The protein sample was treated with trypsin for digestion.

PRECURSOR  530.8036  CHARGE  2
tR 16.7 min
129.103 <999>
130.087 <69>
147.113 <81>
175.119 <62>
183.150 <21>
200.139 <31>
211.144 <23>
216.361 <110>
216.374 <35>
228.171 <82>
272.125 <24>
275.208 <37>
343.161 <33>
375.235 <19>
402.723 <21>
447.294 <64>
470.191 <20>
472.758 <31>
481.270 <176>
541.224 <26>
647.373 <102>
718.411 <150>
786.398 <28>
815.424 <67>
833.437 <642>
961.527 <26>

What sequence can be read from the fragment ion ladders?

The precursor appears at m/z 530.8036 with charge 2+; its neutral mass is 1059.593 Da.

Series: y; read from: C-terminus; start: water plus a proton (19.018):
y1 147.113: +128.095 = K
y2 275.208: +128.095 = K
y4 447.294: +172.086 = a gap, perhaps A + T
y6 647.373: +200.079 = a gap, perhaps A + E
y7 718.411: +71.038 = A
y8 833.437: +115.026 = D
y9 961.527: +128.090 = K
Step from the final y ion to the whole peptide (MH+): 99.07 = V

b series, reading in from the N-terminus, initial value a proton (1.007):
b2 228.171: +227.164 = a gap, perhaps K + V
b? 786.398: +558.227 = a gap (residues unknown)
The last b ion falls 256.19 short of MH+ minus water, which corresponds to a gap consistent with K + K

These steps get as far as VKDA[200.079][172.086]KK, leaving the gaps open.

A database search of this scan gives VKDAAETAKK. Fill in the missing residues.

200.079 Da is AE, whose residues add up to 200.080.
172.086 Da is TA, whose residues add up to 172.085.
Total: 1059.592 Da calculated, 1059.593 Da from the precursor.

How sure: 0.99
Ions assigned:
  129.103 y1-18
  130.087 y1-17
  147.113 y1
  200.139 AK internal
  211.144 b2-17
  228.171 b2
  272.125 AAE internal
  275.208 y2
  447.294 y4
  472.758 y9-17(2+)
  481.270 y9(2+)
  647.373 y6
  718.411 y7
  786.398 b8
  815.424 y8-18
  833.437 y8
  961.527 y9